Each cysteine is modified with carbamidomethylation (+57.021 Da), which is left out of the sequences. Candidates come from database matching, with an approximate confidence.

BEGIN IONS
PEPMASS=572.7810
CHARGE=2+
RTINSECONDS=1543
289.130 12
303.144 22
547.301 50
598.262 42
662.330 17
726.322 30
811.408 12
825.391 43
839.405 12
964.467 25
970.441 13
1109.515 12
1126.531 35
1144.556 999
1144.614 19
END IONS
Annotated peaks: 547.30 (y4), 662.33 (y5), 825.39 (y6), 598.26 (b4), 726.32 (b5), 839.41 (b6), 970.44 (b7), 289.13 (y2-NH3), 964.47 (y7-NH3), 303.14 (b2-NH3), 811.41 (a6), 1144.56 (precursor)
Proposed peptides: {"YRYDQLMR": "99%"}
Chemical formula: C50H77N15O14S; Monoisotopic mass: 1143.5495 Da; Precursor error: -1.8 ppm; Intensity explained: 95%; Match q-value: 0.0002; Protein: NADH-quinone oxidoreductase subunit H (nuoH, Q9A6Y1)

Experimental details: The sample analysed here came from Caulobacter vibrioides NA1000. The sample: strain: NA1000; material: whole cells. Protein cleavage by trypsin. Instrument | timsTOF Pro.